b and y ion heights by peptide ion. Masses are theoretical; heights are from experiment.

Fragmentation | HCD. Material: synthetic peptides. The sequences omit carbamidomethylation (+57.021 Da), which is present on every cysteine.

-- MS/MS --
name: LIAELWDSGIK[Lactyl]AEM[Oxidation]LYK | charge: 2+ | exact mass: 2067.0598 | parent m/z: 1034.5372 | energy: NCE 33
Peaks
[147.1128, 48] y1
[227.1754, 100] b2
[298.2125, 52] b3
[310.1761, 27] y2
[427.2551, 71] b4
[570.2956, 27] y4
[699.3382, 18] y5
[770.3753, 36] y6
[970.4914, 26] y7
[1140.5969, 24] y9
[1227.6289, 24] y10
[1342.6559, 27] y11
[1528.7352, 31] y12

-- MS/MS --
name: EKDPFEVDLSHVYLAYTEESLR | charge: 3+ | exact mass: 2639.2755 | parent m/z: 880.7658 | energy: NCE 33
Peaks
[175.1190, 37] y1
[258.1448, 28] b2
[288.2030, 7] y2
[373.1718, 42] b3
[375.2350, 10] y3
[470.2245, 11] b4
[504.2776, 6] y4
[633.3203, 9] y5
[734.3679, 21] y6
[740.8752, 7] y12++
[897.4312, 48] y7
[898.4467, 26] y15++
[968.4683, 55] y8
[1012.5022, 16] y17++
[1069.0099, 77] b18++
[1081.5524, 37] y9
[1134.5627, 31] y19++
[1244.6157, 100] y10
[1343.6842, 29] y11
[1480.7430, 14] y12
[1567.7751, 10] y13

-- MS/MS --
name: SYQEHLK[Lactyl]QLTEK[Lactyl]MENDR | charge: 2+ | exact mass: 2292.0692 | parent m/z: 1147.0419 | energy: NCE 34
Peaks
[175.1190, 54] y1
[251.1026, 13] b2
[290.1459, 11] y2
[379.1612, 14] b3
[404.1888, 19] y3
[508.2038, 12] b4
[533.2314, 12] y4
[645.2627, 61] b5
[664.2719, 19] y5
[758.3468, 38] b6
[864.3880, 32] y6
[893.4436, 33] y13++
[958.4629, 39] b7
[993.4306, 26] y7
[1086.5215, 14] b8
[1094.4783, 59] y8
[1103.5259, 7] y16++
[1207.5624, 47] y9
[1335.6208, 55] y10
[1535.7369, 100] y11
[1629.8119, 7] b12
[1648.8210, 45] y12
[1785.8800, 16] y13

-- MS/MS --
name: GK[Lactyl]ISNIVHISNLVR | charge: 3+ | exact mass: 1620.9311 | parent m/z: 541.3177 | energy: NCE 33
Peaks
[175.1190, 18] y1
[258.1448, 80] b2
[274.1874, 3] y2
[371.2289, 6] b3
[387.2714, 1] y3
[419.7483, 36] y7++
[469.2825, 17] y8++
[501.3144, 5] y4
[525.8246, 5] y9++
[572.3038, 1] b5
[582.8460, 8] y10++
[588.3464, 47] y5
[626.3621, 52] y11++
[674.8828, 2] b12++
[682.9041, 41] y12++
[685.3879, 2] b6
[701.4304, 51] y6
[838.4894, 100] y7
[937.5578, 55] y8
[1050.6418, 7] y9
[1164.6848, 3] y10
[1251.7168, 3] y11

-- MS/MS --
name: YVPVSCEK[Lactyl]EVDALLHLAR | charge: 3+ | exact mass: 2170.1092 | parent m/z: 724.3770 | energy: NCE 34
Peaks
[175.1190, 51] y1
[246.1561, 28] y2
[248.6532, 19] y4++
[263.1390, 24] b2
[305.1952, 9] y5++
[359.2401, 44] y3
[361.7372, 8] y6++
[397.2558, 6] y7++
[496.2990, 100] y4
[504.3035, 5] y9++
[609.3831, 71] y5
[668.8828, 7] y11++
[722.4672, 45] y6
[733.4041, 9] y12++
[793.5043, 64] y7
[906.9455, 30] b15++
[908.5312, 93] y8
[1007.5997, 67] y9
[1136.6422, 67] y10
[1336.7583, 32] y11
[1465.8009, 16] y12

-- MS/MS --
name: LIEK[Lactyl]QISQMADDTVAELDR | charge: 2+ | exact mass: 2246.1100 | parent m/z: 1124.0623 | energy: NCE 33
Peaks
[175.1190, 54] y1
[227.1754, 14] b2
[290.1459, 12] y2
[356.2180, 9] b3
[403.2299, 29] y3
[532.2725, 20] y4
[556.3341, 20] b4
[603.3097, 15] y5
[684.3926, 33] b5
[797.4767, 12] b6
[803.4258, 28] y7
[918.4527, 31] y8
[1033.4796, 24] y9
[1104.5167, 48] y10
[1235.5573, 45] y11
[1363.6158, 13] y12
[1450.6478, 100] y13
[1563.7319, 43] y14
[1691.7905, 20] y15

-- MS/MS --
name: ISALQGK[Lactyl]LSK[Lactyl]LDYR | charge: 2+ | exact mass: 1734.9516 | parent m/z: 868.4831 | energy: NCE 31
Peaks
[175.1190, 58] y1
[201.1234, 34] b2
[272.1605, 100] b3
[338.1823, 74] y2
[385.2445, 20] b4
[442.2660, 52] b8++
[453.2092, 16] y3
[483.7664, 4] y7++
[566.2933, 22] y4
[570.3246, 21] b6
[612.3351, 15] y9++
[766.4094, 4] y5
[768.4250, 9] y12++
[770.4407, 7] b7
[781.4272, 2] b13++
[853.4414, 74] y6
[966.5255, 23] y7
[1166.6416, 55] y8
[1223.6631, 52] y9
[1351.7216, 30] y10
[1398.7838, 1] b12
[1464.8057, 5] y11
[1535.8428, 5] y12

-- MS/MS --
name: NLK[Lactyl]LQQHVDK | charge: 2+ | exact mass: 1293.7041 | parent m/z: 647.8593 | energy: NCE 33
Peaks
[147.1128, 24] y1
[228.1343, 42] b2
[262.1397, 34] y2
[361.2082, 16] y3
[428.2504, 90] b3
[498.2671, 43] y4
[534.2958, 24] y8++
[541.3344, 4] b4
[590.8379, 10] y9++
[626.3256, 18] y5
[754.3842, 39] y6
[867.4683, 97] y7
[934.5105, 7] b7
[1067.5844, 100] y8

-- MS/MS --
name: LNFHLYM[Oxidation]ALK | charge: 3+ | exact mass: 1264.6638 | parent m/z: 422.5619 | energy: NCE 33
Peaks
[147.1128, 100] y1
[228.1343, 11] b2
[260.1969, 39] y2
[331.2340, 34] y3
[446.2415, 43] y7++
[478.2694, 15] y4
[512.2616, 27] b4
[519.7757, 13] y8++
[641.3327, 28] y5
[754.4167, 45] y6
[891.4757, 20] y7